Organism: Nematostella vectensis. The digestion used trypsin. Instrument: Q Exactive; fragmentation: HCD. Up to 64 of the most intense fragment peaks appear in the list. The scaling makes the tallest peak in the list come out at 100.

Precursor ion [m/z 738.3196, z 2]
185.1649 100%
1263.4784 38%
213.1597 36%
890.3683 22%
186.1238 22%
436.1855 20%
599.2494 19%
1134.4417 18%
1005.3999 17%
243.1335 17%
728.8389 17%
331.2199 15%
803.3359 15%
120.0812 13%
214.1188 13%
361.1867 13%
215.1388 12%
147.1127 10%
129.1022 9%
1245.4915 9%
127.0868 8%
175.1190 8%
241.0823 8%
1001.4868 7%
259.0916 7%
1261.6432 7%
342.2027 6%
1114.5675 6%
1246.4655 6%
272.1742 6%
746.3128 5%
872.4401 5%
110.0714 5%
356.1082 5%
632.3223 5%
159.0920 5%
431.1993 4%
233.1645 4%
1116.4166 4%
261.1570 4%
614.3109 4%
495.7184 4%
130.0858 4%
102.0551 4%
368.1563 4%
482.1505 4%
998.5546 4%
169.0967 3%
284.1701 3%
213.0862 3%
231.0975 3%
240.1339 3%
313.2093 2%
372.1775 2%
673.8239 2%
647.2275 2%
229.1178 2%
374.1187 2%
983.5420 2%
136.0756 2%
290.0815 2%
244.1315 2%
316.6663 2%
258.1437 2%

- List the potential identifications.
  VIEEDSGFYC(cam)EK [almost certain, 99%]

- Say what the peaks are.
  147.11: y1, 436.19: y3, 599.25: y4, 746.31: y5, 803.34: y6, 890.37: y7, 1005.40: y8, 1134.44: y9, 1263.48: y10, 213.16: b2, 342.20: b3, 129.10: y1-H2O, 130.09: y1-NH3, 258.14: y2-H2O, 1246.47: y10-NH3, 185.16: a2, 215.14: int(IE-CO), 231.10: int(EE-CO), 241.08: int(EE-H2O), 243.13: int(IE), 259.09: int(EE), 290.08: int(C(cam)E), 356.11: int(EED-H2O), 372.18: int(IEE), 374.12: int(EED), 102.06: immonium E, 120.08: immonium F, 136.08: immonium Y

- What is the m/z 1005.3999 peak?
  You are looking at y8 at m/z 1005.3999, which corresponds to the last 8 residues (DSGFYCEK), charge 1+.

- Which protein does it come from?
  Replication protein A subunit (NEMVEDRAFT_v1g171280, A7SJL0), residues 500 to 511; it is shared, with other genes numbering 1.